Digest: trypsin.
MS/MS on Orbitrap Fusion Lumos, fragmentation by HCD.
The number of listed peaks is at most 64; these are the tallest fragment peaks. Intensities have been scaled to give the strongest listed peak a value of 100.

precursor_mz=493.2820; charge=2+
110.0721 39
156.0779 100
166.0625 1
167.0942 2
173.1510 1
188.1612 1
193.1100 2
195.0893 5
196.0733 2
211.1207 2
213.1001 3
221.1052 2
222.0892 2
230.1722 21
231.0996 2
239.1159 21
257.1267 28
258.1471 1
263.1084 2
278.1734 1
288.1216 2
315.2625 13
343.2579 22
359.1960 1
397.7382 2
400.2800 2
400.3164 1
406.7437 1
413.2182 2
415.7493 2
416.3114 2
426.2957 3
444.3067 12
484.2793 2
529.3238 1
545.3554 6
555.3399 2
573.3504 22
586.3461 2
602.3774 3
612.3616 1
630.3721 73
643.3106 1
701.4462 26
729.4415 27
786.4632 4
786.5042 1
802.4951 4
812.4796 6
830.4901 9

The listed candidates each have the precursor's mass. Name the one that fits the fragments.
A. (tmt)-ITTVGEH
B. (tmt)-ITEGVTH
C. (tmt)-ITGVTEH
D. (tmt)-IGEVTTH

B
Tally of matched b and y ions: 8 for A, 10 for B, 6 for C and 8 for D.

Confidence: 98%
Annotated peaks: [(110.0721, "Imm-H"), (156.0779, "y1"), (230.1722, "tag ion"), (231.0996, "int(TE)"), (239.1159, "y2-H2O"), (257.1267, "y2"), (258.1471, "int(GVT)"), (288.1216, "int(TEG)"), (315.2625, "a1"), (343.2579, "b1"), (413.2182, "y4"), (416.3114, "a2"), (426.2957, "b2-H2O"), (444.3067, "b2"), (484.2793, "precursor-H2O^2+"), (545.3554, "a3"), (555.3399, "b3-H2O"), (573.3504, "b3"), (602.3774, "a4"), (612.3616, "b4-H2O"), (630.3721, "b4"), (643.3106, "y6"), (701.4462, "a5"), (729.4415, "b5"), (802.4951, "a6"), (812.4796, "b6-H2O"), (830.4901, "b6")]